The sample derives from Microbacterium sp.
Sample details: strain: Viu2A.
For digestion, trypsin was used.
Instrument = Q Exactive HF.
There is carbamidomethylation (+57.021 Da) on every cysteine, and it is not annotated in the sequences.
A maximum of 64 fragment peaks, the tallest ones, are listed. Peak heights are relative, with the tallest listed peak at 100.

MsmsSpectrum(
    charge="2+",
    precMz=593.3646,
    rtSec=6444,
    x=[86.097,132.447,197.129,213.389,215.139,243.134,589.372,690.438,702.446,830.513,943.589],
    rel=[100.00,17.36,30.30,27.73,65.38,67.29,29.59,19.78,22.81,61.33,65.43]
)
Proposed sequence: IELGALLTLSR
ID confidence: fairly high
Molecular formula: C53H96N14O16
Share of listed intensity explained: 81%
Cleavages seen: 4 of 10
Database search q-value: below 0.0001
Neutral mass: 1184.715 Da
Order not shown by the fragments: I1-E2, G4-A5, L7-R11
Explained peaks: L/I immonium = 86.097, a(2)+ = 215.139, b(2)+ = 243.134, y(5)+ = 589.372, y(6)+ = 702.446, y(8)+ = 830.513, y(9)+ = 943.589